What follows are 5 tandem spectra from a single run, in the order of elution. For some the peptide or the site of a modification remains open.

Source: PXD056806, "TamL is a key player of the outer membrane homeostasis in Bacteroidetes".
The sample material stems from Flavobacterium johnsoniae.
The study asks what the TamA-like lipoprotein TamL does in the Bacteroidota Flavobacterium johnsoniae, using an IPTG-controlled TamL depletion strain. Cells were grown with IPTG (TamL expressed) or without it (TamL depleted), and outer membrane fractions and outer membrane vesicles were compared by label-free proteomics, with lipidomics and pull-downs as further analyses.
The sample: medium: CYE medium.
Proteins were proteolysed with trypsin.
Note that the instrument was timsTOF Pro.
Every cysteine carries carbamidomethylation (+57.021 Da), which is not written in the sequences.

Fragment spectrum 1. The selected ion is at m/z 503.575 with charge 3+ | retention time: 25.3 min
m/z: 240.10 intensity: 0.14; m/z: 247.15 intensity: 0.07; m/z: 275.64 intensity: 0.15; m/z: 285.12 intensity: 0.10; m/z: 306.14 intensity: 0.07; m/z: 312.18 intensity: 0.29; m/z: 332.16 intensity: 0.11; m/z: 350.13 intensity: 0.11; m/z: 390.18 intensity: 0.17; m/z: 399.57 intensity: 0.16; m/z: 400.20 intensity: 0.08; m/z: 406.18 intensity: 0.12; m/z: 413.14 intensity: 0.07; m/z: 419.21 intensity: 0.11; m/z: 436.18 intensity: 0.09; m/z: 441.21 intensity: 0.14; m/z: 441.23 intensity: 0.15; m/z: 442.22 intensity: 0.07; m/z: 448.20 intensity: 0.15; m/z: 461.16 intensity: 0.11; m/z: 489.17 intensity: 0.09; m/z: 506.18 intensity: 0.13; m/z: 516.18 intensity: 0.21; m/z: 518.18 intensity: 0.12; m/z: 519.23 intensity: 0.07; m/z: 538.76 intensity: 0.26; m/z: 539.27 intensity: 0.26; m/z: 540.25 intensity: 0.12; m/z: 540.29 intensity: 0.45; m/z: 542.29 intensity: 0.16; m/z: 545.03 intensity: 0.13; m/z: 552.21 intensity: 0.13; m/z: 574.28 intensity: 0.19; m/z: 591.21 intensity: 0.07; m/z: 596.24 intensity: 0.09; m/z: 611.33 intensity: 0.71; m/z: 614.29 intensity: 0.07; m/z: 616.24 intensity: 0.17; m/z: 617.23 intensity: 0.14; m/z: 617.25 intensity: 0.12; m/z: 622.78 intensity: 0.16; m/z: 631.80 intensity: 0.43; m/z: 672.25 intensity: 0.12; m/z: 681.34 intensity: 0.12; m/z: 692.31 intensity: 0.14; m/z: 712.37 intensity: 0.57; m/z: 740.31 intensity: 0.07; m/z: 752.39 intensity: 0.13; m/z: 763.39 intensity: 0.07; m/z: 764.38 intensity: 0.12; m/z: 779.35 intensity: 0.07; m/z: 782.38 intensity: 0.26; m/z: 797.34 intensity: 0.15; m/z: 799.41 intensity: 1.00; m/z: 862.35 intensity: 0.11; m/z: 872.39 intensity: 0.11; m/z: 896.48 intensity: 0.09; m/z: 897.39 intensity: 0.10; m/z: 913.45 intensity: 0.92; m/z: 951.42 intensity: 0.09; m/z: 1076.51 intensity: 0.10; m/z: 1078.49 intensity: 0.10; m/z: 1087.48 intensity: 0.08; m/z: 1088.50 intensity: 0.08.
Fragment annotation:
y_2 +HR 312.18
y_3 +E 441.23
y_4 +V 540.29
y_5 +A 611.33
y_6 +T 712.37
y_7 +S 799.41
y_7 2+ 400.20
y_8 +N 913.45
y_9 +Y 1076.51
y_9 2+ 538.76
y_10 2+ +A 574.28
y_11 2+ +N(deam) 631.80
y_12 2+ +V 681.34
b_2 +FV 247.15
b_7 797.34
y_7-NH3 782.38
y_11-H2O 2+ 622.78
b_6-H2O 692.31
b_7-H2O 779.35
b_9-H2O 951.42
int. AYNS 436.18
Rank 1: FVN(deam)AYNSTAVEHR
Chance of being right: 0.99
Molecular formula: C66H97N19O22
Monoisotopic mass: 1507.7056 Da
Explained intensity: 56%
Protein's organism: Flavobacterium johnsoniae
Residues the ladder does not order: H12-R13

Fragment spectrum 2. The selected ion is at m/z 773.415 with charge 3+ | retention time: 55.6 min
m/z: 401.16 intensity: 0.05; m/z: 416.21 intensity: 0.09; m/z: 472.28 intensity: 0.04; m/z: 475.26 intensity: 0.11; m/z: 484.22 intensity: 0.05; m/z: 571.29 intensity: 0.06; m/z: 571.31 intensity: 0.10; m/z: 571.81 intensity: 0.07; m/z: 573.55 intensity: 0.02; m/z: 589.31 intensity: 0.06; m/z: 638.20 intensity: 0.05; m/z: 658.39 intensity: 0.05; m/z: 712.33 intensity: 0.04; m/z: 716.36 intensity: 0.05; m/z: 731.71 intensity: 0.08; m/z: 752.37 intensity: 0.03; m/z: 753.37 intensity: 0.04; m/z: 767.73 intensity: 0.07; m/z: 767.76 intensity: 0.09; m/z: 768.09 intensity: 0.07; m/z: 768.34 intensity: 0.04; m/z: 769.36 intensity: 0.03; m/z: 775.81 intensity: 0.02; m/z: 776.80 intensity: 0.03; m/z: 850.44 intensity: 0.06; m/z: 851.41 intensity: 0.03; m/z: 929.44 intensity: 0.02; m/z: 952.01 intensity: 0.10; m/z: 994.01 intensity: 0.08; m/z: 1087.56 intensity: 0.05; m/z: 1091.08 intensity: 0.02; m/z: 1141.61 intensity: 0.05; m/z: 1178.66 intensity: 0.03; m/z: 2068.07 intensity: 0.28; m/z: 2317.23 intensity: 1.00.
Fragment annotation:
y_4 416.21
y_19 2068.07
y_20 2+ +I 1091.08
b_8 850.44
b_9 2+ +V 475.26
b_11 2+ +N(deam)I 589.31
b_17 2+ 952.01
prec-NH3 3+ 767.73
Rank 1: HITVNGEVVN(deam)IPSYHLKPGDK
Chance of being right: 0.75
Could also be: something else, probability 0.25

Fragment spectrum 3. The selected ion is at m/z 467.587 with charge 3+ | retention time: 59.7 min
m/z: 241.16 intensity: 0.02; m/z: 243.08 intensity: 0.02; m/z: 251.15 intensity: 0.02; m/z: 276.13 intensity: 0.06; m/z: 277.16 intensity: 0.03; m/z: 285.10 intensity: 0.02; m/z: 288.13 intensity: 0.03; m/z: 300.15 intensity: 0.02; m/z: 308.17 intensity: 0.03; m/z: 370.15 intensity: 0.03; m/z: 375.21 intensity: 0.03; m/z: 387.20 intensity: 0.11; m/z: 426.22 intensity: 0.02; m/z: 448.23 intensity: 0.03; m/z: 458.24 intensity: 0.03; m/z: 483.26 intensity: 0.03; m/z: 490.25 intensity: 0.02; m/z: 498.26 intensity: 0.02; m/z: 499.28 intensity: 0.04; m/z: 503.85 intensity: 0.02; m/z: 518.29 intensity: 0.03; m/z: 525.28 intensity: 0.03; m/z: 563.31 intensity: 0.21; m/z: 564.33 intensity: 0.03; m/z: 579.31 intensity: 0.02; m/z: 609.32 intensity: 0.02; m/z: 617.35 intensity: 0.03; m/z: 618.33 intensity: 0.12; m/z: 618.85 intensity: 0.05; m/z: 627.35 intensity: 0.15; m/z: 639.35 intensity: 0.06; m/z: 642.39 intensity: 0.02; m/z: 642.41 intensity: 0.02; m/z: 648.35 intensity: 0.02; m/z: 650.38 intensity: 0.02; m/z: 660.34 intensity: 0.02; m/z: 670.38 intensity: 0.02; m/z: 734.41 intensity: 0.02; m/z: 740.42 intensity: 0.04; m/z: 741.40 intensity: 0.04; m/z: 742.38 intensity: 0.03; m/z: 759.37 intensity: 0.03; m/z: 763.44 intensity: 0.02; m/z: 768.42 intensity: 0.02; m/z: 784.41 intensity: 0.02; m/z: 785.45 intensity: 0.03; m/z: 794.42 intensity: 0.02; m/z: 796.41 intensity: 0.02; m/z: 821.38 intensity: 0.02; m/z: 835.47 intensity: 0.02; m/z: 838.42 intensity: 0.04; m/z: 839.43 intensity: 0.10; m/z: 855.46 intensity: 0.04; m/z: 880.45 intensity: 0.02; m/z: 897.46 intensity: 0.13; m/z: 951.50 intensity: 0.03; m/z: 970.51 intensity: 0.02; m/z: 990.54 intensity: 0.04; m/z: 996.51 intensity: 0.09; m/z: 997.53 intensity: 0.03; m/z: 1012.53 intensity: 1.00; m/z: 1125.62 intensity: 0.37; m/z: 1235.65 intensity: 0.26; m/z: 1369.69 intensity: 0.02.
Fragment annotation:
y_3 +PDR 387.20
y_7 2+ 458.24
y_8 +P 1012.53
y_9 +I 1125.62
y_9 2+ 563.31
y_10 2+ +Q 627.35
b_2 +FQ 276.13
y_4-H2O 525.28
y_5-NH3 639.35
y_7-H2O 897.46
y_8-NH3 2+ 498.26
y_10-H2O 1235.65
y_10-H2O 2+ 618.33
b_8-NH3 997.53
b_8-NH3 2+ 499.28
Rank 1: FQIPMQIRPDR
Chance of being right: 0.98
Molecular formula: C62H101N19O16S
Monoisotopic mass: 1399.7394 Da
Explained intensity: 65%
Protein's organism: Flavobacterium johnsoniae
Residues the ladder does not order: M5-R8, P9-R11

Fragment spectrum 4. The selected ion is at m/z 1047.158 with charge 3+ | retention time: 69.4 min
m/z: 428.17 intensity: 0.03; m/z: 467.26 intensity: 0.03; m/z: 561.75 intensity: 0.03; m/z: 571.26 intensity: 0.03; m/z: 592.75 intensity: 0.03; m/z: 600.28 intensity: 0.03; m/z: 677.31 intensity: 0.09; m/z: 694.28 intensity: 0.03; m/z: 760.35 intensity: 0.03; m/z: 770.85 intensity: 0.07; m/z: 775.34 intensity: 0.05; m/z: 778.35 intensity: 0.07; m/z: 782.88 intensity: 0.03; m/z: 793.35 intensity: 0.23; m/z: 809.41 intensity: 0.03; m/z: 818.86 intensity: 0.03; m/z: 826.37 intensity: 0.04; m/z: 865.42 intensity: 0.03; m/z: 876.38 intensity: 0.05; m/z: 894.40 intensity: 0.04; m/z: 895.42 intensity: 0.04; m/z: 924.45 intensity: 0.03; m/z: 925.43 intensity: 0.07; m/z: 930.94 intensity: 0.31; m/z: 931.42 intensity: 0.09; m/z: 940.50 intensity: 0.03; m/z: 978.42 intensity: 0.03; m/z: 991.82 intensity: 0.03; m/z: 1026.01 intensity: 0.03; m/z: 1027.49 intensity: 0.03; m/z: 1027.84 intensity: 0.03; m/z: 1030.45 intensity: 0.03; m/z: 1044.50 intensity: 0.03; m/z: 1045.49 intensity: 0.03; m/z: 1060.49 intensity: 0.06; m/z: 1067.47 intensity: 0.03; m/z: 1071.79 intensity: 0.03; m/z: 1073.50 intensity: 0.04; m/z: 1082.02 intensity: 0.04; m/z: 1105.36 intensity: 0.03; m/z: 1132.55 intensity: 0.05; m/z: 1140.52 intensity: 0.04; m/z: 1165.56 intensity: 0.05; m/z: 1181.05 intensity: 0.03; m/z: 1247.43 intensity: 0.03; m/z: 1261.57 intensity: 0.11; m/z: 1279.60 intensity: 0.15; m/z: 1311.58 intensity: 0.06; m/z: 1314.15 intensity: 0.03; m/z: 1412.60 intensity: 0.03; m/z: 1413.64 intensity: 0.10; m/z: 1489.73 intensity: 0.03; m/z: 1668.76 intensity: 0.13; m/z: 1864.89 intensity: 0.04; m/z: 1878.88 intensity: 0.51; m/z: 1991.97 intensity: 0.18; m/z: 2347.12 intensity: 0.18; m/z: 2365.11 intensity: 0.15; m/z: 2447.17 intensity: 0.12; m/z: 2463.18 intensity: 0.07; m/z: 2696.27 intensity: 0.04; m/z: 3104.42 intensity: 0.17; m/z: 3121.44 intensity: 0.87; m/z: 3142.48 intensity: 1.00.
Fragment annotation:
y_7 677.31
y_8 +T 778.35
y_9 +F 925.43
y_11 +SQ 1140.52
y_13 +GN 1311.58
y_18 2+ 930.94
y_23 2347.12
y_26 +SYV 2696.27
b_6 694.28
b_7 +V 793.35
b_8 +T 894.40
b_12 1279.60
b_14 +PI 1489.73
b_23 2463.18
y_8-H2O 760.35
y_11-H2O 2+ 561.75
y_23-NH3 2+ 1165.56
b_7-H2O 775.34
b_8-H2O 876.38
b_12-H2O 1261.57
int. PIQQ 467.26
Rank 1: WAADSYVTTNGLPIQQT(-h2o)GNSQFTGDDTAAK
Chance of being right: 0.60
Could also be: WAADSYVTT(-h2o)NGLPIQQTGNSQFTGDDTAAK, probability 0.15; WAADSYVT(-h2o)TNGLPIQQTGNSQFTGDDTAAK, probability 0.05; something else, probability 0.20
The peaks do not settle the modification site.

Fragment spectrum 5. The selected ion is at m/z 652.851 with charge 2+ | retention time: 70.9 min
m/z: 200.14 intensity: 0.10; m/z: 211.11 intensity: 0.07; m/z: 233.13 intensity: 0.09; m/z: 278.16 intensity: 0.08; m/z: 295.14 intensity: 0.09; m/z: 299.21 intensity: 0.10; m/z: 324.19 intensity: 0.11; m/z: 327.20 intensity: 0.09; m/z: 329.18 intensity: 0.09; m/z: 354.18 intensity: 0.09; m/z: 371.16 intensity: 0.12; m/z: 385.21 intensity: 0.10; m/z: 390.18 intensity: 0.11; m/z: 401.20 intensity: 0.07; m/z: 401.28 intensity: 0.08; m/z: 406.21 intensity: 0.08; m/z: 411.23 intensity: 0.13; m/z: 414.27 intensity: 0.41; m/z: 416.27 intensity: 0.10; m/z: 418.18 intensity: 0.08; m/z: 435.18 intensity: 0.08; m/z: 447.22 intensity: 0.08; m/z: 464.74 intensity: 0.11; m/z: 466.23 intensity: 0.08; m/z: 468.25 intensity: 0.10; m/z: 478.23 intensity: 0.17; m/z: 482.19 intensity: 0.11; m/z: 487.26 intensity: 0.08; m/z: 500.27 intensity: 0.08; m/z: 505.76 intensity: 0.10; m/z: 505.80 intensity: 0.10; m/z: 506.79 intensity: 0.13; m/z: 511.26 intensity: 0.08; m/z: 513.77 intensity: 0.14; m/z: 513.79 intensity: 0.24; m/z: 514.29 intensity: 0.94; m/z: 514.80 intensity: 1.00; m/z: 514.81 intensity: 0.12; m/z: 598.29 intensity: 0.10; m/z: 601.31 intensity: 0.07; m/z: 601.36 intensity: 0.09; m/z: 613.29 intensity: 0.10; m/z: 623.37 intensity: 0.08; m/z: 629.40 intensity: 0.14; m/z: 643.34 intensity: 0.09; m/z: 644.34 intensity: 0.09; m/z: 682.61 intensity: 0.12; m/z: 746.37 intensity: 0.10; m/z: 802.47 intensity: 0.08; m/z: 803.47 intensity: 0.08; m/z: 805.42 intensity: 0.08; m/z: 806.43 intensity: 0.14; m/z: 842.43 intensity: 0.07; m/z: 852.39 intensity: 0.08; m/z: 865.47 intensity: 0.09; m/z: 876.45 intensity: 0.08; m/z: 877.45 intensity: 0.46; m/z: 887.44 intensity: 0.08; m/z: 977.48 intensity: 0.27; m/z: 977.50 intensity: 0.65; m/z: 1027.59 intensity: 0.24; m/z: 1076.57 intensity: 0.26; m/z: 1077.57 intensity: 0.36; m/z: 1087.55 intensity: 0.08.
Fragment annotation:
y_2 +MK 278.16
y_4 +EA 478.23
y_7 +DLV 805.42
y_8 +A 876.45
y_9 +T 977.50
y_10 +V 1076.57
b_3 +NIV 327.20
b_2-NH3 211.11
b_4-NH3 411.23
a_2 200.14
a_3 299.21
prec-H2O 2+ 643.34
y_7 isotope 806.43
y_8 isotope 877.45
y_10 isotope 1077.57
Rank 1: NIVTADLVEAMK at M+1
Chance of being right: 0.99
Molecular formula: C56H98N14O19S
Monoisotopic mass: 1302.6853 Da
Explained intensity: 29%
Residues the ladder does not order: N1-I2, D6-V8, E9-A10, M11-K12